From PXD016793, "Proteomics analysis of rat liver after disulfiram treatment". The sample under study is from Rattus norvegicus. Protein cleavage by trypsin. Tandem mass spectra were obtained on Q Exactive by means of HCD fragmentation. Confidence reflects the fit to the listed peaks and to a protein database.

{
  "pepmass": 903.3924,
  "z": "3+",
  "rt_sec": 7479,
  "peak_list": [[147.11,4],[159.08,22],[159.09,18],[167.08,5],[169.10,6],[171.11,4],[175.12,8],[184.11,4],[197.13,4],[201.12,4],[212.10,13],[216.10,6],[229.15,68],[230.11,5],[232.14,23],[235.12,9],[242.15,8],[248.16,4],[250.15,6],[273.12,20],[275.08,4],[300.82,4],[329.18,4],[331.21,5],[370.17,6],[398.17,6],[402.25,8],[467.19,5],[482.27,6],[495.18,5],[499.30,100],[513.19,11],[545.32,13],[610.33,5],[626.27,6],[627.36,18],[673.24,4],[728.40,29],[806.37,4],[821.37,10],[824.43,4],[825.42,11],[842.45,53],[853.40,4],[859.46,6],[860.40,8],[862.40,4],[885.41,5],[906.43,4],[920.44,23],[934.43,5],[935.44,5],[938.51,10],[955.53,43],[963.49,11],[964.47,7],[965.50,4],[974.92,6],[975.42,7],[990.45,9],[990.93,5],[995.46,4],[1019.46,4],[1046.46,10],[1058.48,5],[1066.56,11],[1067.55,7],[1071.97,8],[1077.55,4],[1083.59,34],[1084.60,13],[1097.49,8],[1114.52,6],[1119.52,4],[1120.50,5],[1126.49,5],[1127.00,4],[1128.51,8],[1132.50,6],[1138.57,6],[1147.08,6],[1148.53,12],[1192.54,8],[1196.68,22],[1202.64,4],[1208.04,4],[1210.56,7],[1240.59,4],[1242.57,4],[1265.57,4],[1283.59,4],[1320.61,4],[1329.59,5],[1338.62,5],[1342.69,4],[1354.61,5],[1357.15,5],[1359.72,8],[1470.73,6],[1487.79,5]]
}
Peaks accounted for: 229.15 [y2 +PL]; 1126.49 [y18++]; 821.37 [b7]; 920.44 [b8 +V]; 1148.53 [b10 +PM]; 974.92 [b16++]; 159.09 [immonium W]; 975.42 [b16++ isotope]
Best hit: MSHTLNHVPMPC(cam)DWNQWNC(cam)APL
Assignment confidence: probable, 90%
Mods: carbamidomethylation on C12 and carbamidomethylation on C19; Calculated monoisotopic mass: 2707.1552 Da; Error: +0.0 ppm; Explained intensity: 15%; Backbone bonds with an ion: 6 of 21; Protein: Glycine N-acyltransferase-like protein (Glyatl1, B1H250); Position in protein: 275-296; Organism: Rattus norvegicus